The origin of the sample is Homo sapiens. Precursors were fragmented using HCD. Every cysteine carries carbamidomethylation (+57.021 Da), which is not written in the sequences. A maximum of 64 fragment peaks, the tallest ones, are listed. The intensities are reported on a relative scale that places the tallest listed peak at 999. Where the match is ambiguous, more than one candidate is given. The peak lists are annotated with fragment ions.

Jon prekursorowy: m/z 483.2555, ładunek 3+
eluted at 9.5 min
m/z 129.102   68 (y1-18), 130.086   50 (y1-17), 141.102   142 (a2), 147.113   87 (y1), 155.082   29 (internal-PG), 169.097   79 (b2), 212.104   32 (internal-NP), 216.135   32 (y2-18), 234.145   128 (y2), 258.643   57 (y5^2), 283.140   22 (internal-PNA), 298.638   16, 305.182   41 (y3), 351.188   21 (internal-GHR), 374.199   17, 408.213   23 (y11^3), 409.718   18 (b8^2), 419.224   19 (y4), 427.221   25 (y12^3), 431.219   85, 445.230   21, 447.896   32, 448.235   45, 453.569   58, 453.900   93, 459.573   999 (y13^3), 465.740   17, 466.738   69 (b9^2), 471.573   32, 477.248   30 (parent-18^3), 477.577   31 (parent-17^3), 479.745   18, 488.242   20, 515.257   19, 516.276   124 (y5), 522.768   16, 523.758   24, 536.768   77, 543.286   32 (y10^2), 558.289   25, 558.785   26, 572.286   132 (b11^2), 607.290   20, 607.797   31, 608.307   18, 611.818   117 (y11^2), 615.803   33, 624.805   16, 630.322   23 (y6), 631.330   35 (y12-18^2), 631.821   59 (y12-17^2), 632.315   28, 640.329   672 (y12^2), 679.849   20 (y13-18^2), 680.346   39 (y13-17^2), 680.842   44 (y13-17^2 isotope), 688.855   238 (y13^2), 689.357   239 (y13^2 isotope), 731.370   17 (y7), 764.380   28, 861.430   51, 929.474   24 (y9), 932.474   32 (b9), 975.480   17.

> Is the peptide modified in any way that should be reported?
The answer is no.

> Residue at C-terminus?
K (lysine).

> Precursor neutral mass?
Result 1446.745 Da; calc: (m/z − 1.00728) × 3.

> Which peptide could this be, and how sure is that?
APGHRPTTNPNASK (0.90)